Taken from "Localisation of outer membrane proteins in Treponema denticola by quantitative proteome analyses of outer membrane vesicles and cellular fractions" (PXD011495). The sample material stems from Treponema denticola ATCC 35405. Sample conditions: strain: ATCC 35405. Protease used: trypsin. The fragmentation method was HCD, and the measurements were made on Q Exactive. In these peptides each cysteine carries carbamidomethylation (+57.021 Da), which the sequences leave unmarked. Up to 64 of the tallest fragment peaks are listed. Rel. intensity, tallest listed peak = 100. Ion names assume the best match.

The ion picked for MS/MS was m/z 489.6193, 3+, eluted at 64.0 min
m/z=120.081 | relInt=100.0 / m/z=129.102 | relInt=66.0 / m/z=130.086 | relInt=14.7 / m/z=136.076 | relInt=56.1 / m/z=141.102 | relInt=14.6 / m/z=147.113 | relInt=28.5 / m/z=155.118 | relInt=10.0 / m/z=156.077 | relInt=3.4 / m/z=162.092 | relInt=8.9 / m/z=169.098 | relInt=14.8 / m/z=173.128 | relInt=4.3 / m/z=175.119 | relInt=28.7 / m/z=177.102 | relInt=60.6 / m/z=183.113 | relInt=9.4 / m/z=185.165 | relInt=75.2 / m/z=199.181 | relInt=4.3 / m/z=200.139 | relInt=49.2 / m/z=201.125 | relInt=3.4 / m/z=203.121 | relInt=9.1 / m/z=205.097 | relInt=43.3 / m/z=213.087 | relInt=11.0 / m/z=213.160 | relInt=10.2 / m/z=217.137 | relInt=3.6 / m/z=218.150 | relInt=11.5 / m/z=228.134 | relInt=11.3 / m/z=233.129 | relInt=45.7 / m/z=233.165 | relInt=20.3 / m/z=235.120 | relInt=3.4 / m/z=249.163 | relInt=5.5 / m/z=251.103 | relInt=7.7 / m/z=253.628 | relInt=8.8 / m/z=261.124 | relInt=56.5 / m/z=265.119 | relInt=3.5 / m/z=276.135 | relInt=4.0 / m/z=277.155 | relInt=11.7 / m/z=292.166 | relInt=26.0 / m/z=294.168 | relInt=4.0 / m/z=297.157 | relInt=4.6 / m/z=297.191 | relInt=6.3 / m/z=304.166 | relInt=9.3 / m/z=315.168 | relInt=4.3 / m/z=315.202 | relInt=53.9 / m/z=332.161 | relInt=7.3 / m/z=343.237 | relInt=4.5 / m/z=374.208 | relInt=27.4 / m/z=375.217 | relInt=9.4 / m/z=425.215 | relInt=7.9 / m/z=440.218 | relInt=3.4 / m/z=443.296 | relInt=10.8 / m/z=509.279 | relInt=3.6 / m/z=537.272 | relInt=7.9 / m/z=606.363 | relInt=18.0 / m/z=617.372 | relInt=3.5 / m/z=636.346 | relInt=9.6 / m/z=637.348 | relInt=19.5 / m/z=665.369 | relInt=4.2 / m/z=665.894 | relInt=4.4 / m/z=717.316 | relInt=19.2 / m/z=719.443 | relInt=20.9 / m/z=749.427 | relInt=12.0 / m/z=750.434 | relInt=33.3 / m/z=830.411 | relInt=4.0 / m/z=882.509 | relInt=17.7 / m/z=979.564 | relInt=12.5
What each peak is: 120.081 immonium F | 129.102 y1-H2O | 130.086 y1-NH3 | 136.076 immonium Y | 147.113 y1 | 185.165 a2 | 200.139 y2-H2O | 201.125 y2-NH3 | 213.160 b2 | 218.150 y2 | 276.135 GFA internal | 297.191 y3-H2O | 304.166 VGF internal | 315.202 y3 | 332.161 APY internal | 374.208 PYI internal | 440.218 YIY internal | 443.296 y4 | 537.272 PYIY internal | 606.363 y5 | 665.369 PYIYK internal | 719.443 y6 | 882.509 y7 | 979.564 y8
Ranked matches: {"LVGFAPYIYKPAK": "confident, 99%"}
Chemical formula: C74H111N15O16
Precursor error: +1.9 ppm
Protein match: Permease domain protein (TDE_1515, Q73MJ3)
Protein's organism: Treponema denticola